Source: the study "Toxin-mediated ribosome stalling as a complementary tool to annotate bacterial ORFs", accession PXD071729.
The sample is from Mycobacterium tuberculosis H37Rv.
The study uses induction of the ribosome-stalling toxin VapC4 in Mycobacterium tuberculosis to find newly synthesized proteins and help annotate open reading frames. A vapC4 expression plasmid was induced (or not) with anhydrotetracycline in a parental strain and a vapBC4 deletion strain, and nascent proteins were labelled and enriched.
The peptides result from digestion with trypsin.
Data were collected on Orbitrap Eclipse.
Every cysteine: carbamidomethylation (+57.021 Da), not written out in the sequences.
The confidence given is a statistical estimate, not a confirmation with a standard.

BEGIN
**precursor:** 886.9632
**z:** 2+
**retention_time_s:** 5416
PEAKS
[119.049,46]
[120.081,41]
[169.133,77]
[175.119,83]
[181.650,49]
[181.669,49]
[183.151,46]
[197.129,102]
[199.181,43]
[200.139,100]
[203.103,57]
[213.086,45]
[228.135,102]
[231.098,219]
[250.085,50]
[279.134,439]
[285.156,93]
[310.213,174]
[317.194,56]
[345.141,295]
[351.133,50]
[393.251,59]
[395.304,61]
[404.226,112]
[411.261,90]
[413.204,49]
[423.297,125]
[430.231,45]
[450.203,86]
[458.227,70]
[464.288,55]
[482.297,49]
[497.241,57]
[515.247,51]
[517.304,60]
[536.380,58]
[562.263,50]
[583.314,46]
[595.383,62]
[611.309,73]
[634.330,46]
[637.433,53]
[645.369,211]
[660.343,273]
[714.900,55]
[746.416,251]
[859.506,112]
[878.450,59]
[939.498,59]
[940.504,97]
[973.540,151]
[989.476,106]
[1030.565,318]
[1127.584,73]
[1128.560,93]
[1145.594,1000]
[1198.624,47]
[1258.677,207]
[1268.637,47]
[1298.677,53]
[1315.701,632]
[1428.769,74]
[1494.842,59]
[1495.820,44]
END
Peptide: TENLGLN[+0.9840]GNLTGALSAAR
Match confidence: 99%
Close rivals: nothing close
Elemental formula: C73H125N23O28 | Precursor mass error: +3.0 ppm | Matched intensity: 62% | Bond coverage: 13 of 17 | Protein's organism: Mycobacterium tuberculosis | Order not shown by the fragments: T1-E2, G12-L14
Fragment assignments: y1 175.119 | y3 317.194 | y4 404.226 | y7 645.369 | y8 746.416 | y9 859.506 | y10 973.540 | y11 1030.565 | y12 1145.594 | y13 1258.677 | y14 1315.701 | y15²⁺ 714.900 | b2 231.098 | b3 345.141 | b4 458.227 | b5 515.247 | b11 1128.560 | y12-H2O 1127.584 | y14-NH3 1298.677 | b2-H2O 213.086 | b5-H2O 497.241 | b6-NH3 611.309 | a2 203.103 | a4 430.231 | precursor-NH3²⁺ 878.450 | internal NL-CO 200.139 | internal NL 228.135 | internal NLG 285.156